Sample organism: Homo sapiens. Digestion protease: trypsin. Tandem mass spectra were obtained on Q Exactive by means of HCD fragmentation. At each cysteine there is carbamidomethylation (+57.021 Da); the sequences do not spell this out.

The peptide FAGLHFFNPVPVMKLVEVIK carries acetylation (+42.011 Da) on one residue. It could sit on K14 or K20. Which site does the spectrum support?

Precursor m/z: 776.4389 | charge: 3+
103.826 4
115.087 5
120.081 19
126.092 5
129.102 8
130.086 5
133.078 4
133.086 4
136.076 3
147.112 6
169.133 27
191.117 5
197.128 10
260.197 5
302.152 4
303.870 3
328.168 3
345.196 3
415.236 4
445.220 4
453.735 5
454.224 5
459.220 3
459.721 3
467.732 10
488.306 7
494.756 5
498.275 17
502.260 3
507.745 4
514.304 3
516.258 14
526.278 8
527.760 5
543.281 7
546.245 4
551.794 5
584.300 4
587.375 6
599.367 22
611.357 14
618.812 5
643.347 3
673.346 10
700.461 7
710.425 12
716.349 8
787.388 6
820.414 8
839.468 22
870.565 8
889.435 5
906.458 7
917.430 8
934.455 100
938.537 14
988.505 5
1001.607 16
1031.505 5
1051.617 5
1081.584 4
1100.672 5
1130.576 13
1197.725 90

K14 carries the modification: FAGLHFFNPVPVMK[+42.0106]LVEVIK. It is K14, and not K20, that fits y4 at 488.306, y5 at 587.375 and y6 at 700.461.

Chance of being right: 90%
Peaks accounted for:
m/z 934.455: b8
m/z 1197.725: y10
m/z 169.133: int PV-CO
m/z 599.367: y10^2+
m/z 120.081: immonium F
m/z 498.275: int PVMK[+42.0106]
m/z 1001.607: y8
m/z 516.258: b9^2+
m/z 611.357: int PVMK[+42.0106]L
m/z 1130.576: b10
m/z 710.425: int PVMK[+42.0106]LV
m/z 467.732: b8^2+
m/z 197.128: int PV
m/z 673.346: b6
m/z 820.414: b7
m/z 129.102: y1-H2O
m/z 526.278: b5
m/z 870.565: y7
m/z 917.430: b8-NH3
m/z 488.306: y4
m/z 700.461: y6
m/z 906.458: a8
m/z 587.375: y5
m/z 147.112: y1
m/z 126.092: immonium K(ac)-NH3
m/z 260.197: y2
m/z 130.086: y1-NH3
m/z 191.117: a2
m/z 1031.505: b9
m/z 1100.672: y9
m/z 415.236: int MK[+42.0106]L
m/z 302.152: int MK[+42.0106]
m/z 546.245: int HFFN
m/z 507.745: b9-NH3^2+
m/z 514.304: int VMK[+42.0106]L
m/z 328.168: b6-H2O^2+
m/z 459.721: b8-NH3^2+ M+1
m/z 459.220: b8-NH3^2+